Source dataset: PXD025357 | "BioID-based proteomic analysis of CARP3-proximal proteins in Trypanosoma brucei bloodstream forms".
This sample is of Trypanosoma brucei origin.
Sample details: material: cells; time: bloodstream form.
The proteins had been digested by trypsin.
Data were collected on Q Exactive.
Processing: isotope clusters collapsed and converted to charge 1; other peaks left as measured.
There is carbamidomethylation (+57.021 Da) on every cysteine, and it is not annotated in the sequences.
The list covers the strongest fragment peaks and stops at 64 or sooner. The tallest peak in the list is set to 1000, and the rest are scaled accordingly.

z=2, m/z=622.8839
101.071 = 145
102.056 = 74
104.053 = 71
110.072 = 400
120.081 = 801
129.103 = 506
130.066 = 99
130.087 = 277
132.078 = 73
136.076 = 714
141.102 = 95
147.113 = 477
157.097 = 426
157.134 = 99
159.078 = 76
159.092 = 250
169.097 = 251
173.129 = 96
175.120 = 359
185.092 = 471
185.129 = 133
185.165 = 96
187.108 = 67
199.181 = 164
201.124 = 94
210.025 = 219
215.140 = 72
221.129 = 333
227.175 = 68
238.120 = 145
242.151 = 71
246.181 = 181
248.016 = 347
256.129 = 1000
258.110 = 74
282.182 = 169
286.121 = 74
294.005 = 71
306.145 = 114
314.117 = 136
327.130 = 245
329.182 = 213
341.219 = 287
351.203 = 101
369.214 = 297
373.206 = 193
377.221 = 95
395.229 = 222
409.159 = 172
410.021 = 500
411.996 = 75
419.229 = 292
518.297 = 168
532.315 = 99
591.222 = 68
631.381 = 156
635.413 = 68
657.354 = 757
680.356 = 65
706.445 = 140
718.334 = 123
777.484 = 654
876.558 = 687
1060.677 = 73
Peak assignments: y(1)-18 129.103, y(1)-17 130.087, imm(Y) 136.076, y(1) 147.113, a(2) 157.097, b(2) 185.092, b(3)-18 238.120, internal VAA 242.151, y(2) 246.181, b(3) 256.129, internal PAL 282.182, internal AAY 306.145, a(4) 341.219, b(4)-18 351.203, b(4) 369.214, internal AAYL 419.229, y(5) 635.413, y(6) 706.445, y(7) 777.484, y(8) 876.558, y(10) 1060.677
Ranking:
#1 SPALVAAYLIVK 0.99
Mods: none | Molecular formula: C60H101N13O15 | Share of listed intensity explained: 47% | Source protein: Dual specificity protein phosphatase, putative (Tb10.70.6300, Q38C79) | Location: 107-118